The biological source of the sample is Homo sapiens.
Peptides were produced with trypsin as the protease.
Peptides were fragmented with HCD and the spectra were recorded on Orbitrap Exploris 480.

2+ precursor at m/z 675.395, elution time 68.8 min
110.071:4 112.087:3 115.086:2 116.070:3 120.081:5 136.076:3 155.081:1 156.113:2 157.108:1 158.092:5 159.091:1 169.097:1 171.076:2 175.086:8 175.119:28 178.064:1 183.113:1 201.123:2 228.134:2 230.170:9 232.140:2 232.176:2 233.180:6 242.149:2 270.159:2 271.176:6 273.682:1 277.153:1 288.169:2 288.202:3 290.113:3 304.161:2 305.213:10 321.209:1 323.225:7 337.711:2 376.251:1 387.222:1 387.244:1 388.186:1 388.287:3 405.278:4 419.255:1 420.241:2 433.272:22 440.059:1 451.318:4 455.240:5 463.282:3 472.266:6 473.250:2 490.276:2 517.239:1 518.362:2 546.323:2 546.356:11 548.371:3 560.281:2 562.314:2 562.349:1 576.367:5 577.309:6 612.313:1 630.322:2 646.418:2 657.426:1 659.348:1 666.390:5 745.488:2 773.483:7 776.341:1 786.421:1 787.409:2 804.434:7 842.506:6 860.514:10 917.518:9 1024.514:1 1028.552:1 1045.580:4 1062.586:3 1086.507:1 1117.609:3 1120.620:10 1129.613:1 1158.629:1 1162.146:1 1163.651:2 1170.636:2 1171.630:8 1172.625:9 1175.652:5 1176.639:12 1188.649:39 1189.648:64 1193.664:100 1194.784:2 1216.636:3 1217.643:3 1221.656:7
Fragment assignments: imm R-17 112.09, y1-18 157.11, y1-17 158.09, imm W 159.09, y1 175.12, y2-17 271.18, y2 288.20, whole tag 305.21, a1 405.28, b1 433.27, y3-18 472.27, y3-17 473.25, y3 490.28, internal QVSW(+15.99) 517.24, a2 518.36, b2 546.36, y4-17 560.28, y4 577.31, a3 646.42, y5-17 659.35, precursor-18(2+) 666.39, a4 745.49, b4 773.48, y6-18 786.42, y6-17 787.41, y6 804.43, b5-18 842.51, b5 860.51, y7 917.52, b6 1062.59
Call: (+304.21)-QIQVSW(+15.99)LR (strong, 90%)
Chemical formula: C55[13C]7H101N15[15N]2O16 | Intensity explained: 30% | Cleavages seen: 6 of 7 | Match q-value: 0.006 | Source protein: Immunoglobulin heavy constant mu (IGHM, P01871) | Location: 143-150 | Order not shown by the fragments: Q3-V4